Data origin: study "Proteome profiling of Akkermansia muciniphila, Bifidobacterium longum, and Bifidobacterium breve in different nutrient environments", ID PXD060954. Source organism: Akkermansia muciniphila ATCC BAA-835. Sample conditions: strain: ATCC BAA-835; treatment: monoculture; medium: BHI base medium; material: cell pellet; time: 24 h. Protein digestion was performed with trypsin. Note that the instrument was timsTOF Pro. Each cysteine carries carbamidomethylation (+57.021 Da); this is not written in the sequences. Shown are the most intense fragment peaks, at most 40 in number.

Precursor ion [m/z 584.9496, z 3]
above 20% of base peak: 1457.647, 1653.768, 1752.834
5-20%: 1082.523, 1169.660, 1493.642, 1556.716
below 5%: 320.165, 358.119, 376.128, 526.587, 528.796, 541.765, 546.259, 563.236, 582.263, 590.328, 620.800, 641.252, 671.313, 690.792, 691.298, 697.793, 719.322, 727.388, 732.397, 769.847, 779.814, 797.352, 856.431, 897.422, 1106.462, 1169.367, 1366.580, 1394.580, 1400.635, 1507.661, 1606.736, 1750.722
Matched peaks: y5 = 590.328, y6 = 727.388, y7 = 856.431, y9 = 1082.523, y9²⁺ = 541.765, y11²⁺ = 620.800, y12 = 1400.635, y13 = 1457.647, y14 = 1556.716, y15 = 1653.768, b7 = 671.313, b9 = 897.422, b11²⁺ = 582.263, b13²⁺ = 690.792, b14 = 1493.642, b15 = 1606.736, y14-H2O²⁺ = 769.847, precursor = 1752.834, internal GCGT = 376.128
Assignment: VPVGCGTPEEHCGILK (99%)
Modified residues: only the fixed ones | Theoretical neutral mass: 1751.8335 Da | Share of listed intensity explained: 86% | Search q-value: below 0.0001 | Protein match: Siroheme decarboxylase (Amuc_0542, B2UP10) | Taxon: Akkermansia muciniphila | Order not fixed by the main ion series: G6-T7, P8-E9, C12-G13